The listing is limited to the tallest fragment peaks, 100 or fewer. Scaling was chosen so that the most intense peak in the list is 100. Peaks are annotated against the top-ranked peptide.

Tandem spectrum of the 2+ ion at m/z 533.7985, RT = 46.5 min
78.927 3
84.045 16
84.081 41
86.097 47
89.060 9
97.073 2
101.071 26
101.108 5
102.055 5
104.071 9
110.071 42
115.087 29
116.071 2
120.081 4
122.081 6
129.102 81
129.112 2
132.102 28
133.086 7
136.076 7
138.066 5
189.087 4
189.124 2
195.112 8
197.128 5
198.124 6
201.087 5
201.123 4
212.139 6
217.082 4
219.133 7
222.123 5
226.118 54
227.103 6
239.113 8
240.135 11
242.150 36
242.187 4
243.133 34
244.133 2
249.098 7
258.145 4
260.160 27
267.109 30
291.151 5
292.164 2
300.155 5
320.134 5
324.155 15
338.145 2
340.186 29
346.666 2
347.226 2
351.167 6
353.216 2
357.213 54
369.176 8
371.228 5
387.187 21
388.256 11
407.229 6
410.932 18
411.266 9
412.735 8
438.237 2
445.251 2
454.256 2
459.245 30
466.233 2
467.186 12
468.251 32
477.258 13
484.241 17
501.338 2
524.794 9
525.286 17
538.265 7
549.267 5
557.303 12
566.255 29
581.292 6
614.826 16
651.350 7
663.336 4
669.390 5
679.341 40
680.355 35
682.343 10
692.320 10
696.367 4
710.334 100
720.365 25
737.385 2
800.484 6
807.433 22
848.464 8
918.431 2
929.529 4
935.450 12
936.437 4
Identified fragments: {"imm E-H2O": 84.05, "imm K-NH3": 84.08, "imm L/I": 86.10, "imm Q": 101.07, "imm K": 101.11, "imm E": 102.06, "imm H": 110.07, "y1": 132.10, "a2": 239.11, "y2-H2O": 242.15, "y2-NH3": 243.13, "b2-H2O": 249.10, "y2": 260.16, "b2": 267.11, "int AEV": 300.16, "b3-H2O": 320.13, "b3": 338.15, "y3-NH3": 371.23, "y3": 388.26, "b8-H2O(2+)": 459.25, "b4": 467.19, "b8(2+)": 468.25, "y4": 501.34, "prec-H2O(2+)": 524.79, "prec-NH3(2+)": 525.29, "a5": 538.27, "b5": 566.26, "a6": 651.35, "b6": 679.34, "y7": 800.48, "b7": 807.43, "y8": 929.53}
Candidates, best first:
- HEAEVLKQL (99%)
PTMs: none; Theoretical neutral mass: 1065.5819 Da; Share of listed intensity explained: 43%; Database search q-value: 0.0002; Taxon: Homo sapiens; Observed mass: 1065.582 Da

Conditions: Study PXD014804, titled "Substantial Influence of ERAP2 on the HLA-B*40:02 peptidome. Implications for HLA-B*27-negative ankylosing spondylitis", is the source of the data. The sample was prepared from Homo sapiens. The study asks how the aminopeptidase ERAP2 shapes the peptide repertoire presented by HLA-B*40:02, an MHC class I allele linked to ankylosing spondylitis. HLA-B*40:02-bound peptides from wild-type and CRISPR ERAP2-knockout C1R-B*40:02 transfectant cells were compared by label-free quantitative LC-MS/MS, with three independent preparations per cell line. The sample: strain: HMy2.C1R transfected with HLA-B*40:02; material: B lymphoblastoid cells; extract: HLA class I-bound peptides (W6/32 immunoaffinity, acid elution). Data were acquired on peptides that had not been treated with a protease. Spectra were acquired by HCD fragmentation; the instrument was Q Exactive.